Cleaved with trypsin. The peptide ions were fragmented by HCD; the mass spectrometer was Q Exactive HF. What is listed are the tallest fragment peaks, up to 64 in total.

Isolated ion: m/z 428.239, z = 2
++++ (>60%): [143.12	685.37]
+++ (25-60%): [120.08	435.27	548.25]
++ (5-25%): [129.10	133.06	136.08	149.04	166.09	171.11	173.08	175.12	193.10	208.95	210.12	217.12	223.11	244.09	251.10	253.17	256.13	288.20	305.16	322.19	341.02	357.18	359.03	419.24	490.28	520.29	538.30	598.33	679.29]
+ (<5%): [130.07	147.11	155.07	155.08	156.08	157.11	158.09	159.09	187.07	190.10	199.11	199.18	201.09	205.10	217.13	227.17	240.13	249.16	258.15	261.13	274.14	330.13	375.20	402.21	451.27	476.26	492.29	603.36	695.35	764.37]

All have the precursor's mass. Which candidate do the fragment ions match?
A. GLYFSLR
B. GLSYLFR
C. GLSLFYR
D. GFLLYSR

B, namely GLSYLFR.

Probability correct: 99%
Ions assigned: 120.08 is Imm-F, 136.08 is Imm-Y, 143.12 is a2, 157.11 is y1-H2O, 158.09 is y1-NH3, 171.11 is b2, 175.12 is y1, 223.11 is internal-SY-CO, 240.13 is b3-H2O, 251.10 is internal-SY, 258.15 is b3, 305.16 is y2-NH3, 322.19 is y2, 435.27 is y3, 598.33 is y4, 685.37 is y5